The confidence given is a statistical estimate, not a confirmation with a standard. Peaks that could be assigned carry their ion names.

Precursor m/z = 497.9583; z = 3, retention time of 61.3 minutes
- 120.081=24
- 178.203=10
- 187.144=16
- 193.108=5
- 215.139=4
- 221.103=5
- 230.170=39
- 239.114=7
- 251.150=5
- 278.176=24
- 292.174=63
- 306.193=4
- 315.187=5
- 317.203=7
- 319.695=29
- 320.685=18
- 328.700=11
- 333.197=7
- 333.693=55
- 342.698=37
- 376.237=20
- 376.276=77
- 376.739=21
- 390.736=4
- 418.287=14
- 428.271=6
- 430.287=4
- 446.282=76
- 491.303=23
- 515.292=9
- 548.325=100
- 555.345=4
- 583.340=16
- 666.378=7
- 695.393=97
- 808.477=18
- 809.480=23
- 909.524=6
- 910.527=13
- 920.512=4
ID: unassigned
Neutral mass: 1490.853 Da

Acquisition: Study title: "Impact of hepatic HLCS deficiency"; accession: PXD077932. The biological source of the sample is Mus musculus. Conditions of this sample: run type: fraction series; material: liver; genotype: Hlcs floxed; time: 24 h fasted; tmt mix: eGFP-injected control and iCre-injected Hlcs liver knockout; fraction: 6. Protease used: trypsin. Instrument and fragmentation method: Orbitrap Fusion Lumos, HCD.